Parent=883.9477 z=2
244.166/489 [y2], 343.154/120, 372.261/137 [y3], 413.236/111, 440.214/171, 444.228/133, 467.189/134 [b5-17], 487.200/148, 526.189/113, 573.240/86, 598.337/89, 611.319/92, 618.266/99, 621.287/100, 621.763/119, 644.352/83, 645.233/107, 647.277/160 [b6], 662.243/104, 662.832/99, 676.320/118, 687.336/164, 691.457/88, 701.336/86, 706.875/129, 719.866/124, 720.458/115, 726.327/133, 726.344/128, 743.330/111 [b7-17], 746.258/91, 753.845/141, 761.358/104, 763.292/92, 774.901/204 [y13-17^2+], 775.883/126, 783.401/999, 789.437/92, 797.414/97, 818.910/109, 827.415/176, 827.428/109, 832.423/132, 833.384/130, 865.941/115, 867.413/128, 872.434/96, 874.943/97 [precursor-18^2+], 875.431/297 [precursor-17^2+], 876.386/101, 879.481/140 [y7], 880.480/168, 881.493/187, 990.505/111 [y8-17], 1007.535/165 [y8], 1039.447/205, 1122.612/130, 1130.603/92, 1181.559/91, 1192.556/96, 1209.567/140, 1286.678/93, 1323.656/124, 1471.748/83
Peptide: NSPGQYIQC(cam)FTVKPK
Assignment confidence: fairly confident
Competing matches: none close
Chemical formula: C79H123N21O23S
Theoretical neutral mass: 1765.8821 Da
Precursor error: -0.7 ppm
Intensity explained: 22%
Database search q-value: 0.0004
Species: Homo sapiens
Neutral mass: 1765.881 Da
Order not fixed by the main ion series: N1-Y6, C9-V12, P14-K15

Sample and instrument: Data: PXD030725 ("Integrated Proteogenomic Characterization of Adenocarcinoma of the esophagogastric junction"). In terms of species, the sample is from Homo sapiens. Sample conditions: material: esophagogastric junction tissue. Proteolysis: trypsin. For these measurements the instrument was autoflex.